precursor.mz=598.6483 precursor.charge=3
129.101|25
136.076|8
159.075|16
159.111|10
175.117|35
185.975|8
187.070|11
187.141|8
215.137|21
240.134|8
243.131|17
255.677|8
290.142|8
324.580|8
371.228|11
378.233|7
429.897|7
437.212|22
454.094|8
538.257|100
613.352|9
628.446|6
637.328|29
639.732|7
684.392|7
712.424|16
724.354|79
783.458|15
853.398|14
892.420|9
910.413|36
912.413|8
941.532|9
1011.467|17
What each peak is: y1 +R at 175.117, y2 +D at 290.142, y3 +F at 437.212, y4 +T at 538.257, y5 +V at 637.328, y6 +S at 724.354, y7 +E at 853.398, y8 +G at 910.413, y9 +T at 1011.467, b2 +IE at 243.131, b3 +K at 371.228, b5 +LE at 613.352, b6 +V at 712.424, b7 +A at 783.458, b9 +TG at 941.532, y8-H2O at 892.420, a2 at 215.137, internal TG at 159.075, internal GE at 187.070
Match: IEKLEVATGESVTFDR (firm)
Mods: none
Chemical formula: C78H128N20O28
Theoretical neutral mass: 1792.9207 Da
Mass error: +1.3 ppm
Cleavages seen: 13 of 15

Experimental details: Protease used: trypsin. Spectra were recorded on Orbitrap Exploris 480 using HCD fragmentation.